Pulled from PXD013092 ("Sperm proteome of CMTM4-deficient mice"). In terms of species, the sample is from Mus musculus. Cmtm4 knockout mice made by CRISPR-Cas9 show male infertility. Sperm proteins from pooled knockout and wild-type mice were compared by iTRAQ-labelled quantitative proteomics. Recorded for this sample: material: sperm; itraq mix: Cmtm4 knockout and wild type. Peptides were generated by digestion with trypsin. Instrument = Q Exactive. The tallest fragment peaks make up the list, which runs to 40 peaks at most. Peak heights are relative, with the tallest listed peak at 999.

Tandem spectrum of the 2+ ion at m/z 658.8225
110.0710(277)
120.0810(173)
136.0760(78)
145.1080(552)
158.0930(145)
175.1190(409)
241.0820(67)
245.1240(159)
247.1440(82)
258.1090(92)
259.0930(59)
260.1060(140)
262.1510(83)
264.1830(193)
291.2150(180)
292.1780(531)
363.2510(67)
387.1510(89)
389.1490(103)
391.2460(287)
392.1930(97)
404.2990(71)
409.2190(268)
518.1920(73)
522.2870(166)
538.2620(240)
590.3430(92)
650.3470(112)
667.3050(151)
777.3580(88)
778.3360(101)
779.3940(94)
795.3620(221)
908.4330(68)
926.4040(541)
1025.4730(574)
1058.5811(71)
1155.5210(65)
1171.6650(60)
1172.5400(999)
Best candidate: (itraq4)-FVMQEEFSR
Estimated confidence: 0.99
Mods: an iTRAQ 4-plex tag on the N-terminus | Formula: C56[13C]3H89N14[15N]O17S | Calculated mass: 1315.6353 Da | Precursor error: -3.7 ppm | Intensity explained: 75% | Cleavages seen: 8 of 8 | Protein's organism: Mus musculus | Neutral mass: 1315.630 Da
Peak identities:
F immonium: 120.0810
intact tag: 145.1080
y1-NH3: 158.0930
y1: 175.1190
internal EE-H2O: 241.0820
y2-NH3: 245.1240
internal QE: 258.1090
internal EE: 259.0930
internal MQ: 260.1060
y2: 262.1510
a1: 264.1830
b1: 292.1780
a2: 363.2510
internal QEE: 387.1510
internal MQE: 389.1490
b2: 391.2460
y3-NH3: 392.1930
y3: 409.2190
internal MQEE: 518.1920
b3: 522.2870
y4: 538.2620
b4: 650.3470
y5: 667.3050
y6-H2O: 777.3580
y6-NH3: 778.3360
b5: 779.3940
y6: 795.3620
b6: 908.4330
y7: 926.4040
y8: 1025.4730